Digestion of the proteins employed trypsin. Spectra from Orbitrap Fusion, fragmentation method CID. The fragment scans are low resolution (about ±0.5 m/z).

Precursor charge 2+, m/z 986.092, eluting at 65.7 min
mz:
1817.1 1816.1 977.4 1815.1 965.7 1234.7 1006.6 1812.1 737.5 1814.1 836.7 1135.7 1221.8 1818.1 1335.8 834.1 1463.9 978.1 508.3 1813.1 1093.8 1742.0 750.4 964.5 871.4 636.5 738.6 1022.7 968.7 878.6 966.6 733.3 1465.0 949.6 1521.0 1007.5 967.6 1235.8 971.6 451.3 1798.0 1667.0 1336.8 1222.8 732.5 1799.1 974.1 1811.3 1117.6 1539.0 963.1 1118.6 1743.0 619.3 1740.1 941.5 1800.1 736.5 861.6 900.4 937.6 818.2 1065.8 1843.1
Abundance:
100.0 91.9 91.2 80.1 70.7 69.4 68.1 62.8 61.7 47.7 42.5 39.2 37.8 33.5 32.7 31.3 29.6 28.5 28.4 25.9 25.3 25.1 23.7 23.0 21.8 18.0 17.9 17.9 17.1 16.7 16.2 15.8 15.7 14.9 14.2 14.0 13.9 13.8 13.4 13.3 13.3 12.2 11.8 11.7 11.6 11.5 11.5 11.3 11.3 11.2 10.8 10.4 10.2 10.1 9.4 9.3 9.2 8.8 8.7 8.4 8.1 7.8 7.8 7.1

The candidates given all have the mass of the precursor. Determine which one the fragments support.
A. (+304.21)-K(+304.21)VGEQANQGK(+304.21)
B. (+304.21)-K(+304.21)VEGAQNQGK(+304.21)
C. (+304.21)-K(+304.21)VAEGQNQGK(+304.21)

(+304.21)-K(+304.21)VEGAQNQGK(+304.21) (B).

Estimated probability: 99%
Annotated peaks: y1 = 451.3; y2 = 508.3; y3-17 = 619.3; y3 = 636.5; y4-18 = 732.5; b1 = 737.5; b1+i = 738.6; y4 = 750.4; b2 = 836.7; y5-17 = 861.6; y5 = 878.6; a3 = 937.6; y6 = 949.6; b3 = 965.7; b3+i = 966.6; precursor-18(2+) = 977.4; y7 = 1006.6; y7+i = 1007.5; b4 = 1022.7; a5 = 1065.8; b5 = 1093.8; y8-18 = 1117.6; y8 = 1135.7; b6 = 1221.8; b6+i = 1222.8; y9 = 1234.7; y9+i = 1235.8; b7 = 1335.8; b7+i = 1336.8; b8 = 1463.9; b8+i = 1465.0; b9 = 1521.0